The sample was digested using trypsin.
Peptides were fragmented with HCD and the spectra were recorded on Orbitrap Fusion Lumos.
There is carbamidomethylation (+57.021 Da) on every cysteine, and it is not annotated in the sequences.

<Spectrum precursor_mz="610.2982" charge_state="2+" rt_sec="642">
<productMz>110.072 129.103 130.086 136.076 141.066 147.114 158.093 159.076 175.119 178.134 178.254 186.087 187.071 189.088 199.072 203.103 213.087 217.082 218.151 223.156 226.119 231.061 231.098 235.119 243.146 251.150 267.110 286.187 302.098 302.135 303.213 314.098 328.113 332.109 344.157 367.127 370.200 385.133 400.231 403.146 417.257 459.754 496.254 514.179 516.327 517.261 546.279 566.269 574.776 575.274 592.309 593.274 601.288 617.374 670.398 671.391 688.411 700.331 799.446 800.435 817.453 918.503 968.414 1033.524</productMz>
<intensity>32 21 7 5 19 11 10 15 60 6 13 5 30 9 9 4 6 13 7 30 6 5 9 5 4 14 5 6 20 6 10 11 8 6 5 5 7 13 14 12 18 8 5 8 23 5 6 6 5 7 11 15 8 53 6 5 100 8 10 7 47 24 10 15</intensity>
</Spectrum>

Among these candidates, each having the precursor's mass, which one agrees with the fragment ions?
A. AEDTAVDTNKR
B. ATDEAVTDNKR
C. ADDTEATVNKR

Best fit: C

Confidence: very high, 99%
Fragment assignments: [(175.119, "y1"), (303.213, "y2"), (417.257, "y3"), (516.327, "y4"), (617.374, "y5"), (688.411, "y6"), (817.453, "y7"), (918.503, "y8"), (459.754, "y8^2"), (1033.524, "y9"), (574.776, "y10^2"), (187.071, "b2"), (302.098, "b3"), (403.146, "b4"), (158.093, "y1-NH3"), (286.187, "y2-NH3"), (400.231, "y3-NH3"), (670.398, "y6-H2O"), (799.446, "y7-H2O"), (566.269, "y10-NH3^2"), (385.133, "b4-H2O"), (514.179, "b5-H2O"), (159.076, "a2"), (189.088, "internal-DT-CO"), (199.072, "internal-DT-H2O"), (203.103, "internal-TE-CO"), (213.087, "internal-TE-H2O"), (217.082, "internal-DT"), (231.061, "internal-DD"), (231.098, "internal-TE"), (243.146, "internal-NK"), (302.135, "internal-TEA"), (314.098, "internal-DDT-H2O"), (332.109, "internal-DDT")]